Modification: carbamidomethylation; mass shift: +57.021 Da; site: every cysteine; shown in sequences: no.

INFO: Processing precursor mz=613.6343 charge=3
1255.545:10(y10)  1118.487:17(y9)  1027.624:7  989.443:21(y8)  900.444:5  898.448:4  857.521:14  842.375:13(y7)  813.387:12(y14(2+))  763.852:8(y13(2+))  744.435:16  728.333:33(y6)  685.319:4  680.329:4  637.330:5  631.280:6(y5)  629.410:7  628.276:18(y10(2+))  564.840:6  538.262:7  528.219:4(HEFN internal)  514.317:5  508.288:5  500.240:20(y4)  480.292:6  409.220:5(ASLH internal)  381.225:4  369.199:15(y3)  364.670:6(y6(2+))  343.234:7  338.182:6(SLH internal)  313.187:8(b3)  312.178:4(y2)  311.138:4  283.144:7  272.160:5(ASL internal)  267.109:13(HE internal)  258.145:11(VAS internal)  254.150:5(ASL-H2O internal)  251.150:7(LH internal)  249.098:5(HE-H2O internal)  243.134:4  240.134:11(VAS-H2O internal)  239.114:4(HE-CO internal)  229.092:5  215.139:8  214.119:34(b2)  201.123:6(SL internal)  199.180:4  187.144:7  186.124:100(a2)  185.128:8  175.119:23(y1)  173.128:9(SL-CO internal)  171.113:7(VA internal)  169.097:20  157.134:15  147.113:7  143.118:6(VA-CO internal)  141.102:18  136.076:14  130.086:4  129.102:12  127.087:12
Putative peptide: NVVASLHEFNPMMGHR 99%
Mods: none
Molecular formula: C79H123N25O22S2
Monoisotopic mass: 1837.8716 Da
Share of listed intensity explained: 64%
Neutral mass: 1837.881 Da
Order not fixed by the main ion series: N1-V2, A4-L6

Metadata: Digested with trypsin. Spectra were recorded on Q Exactive using HCD fragmentation.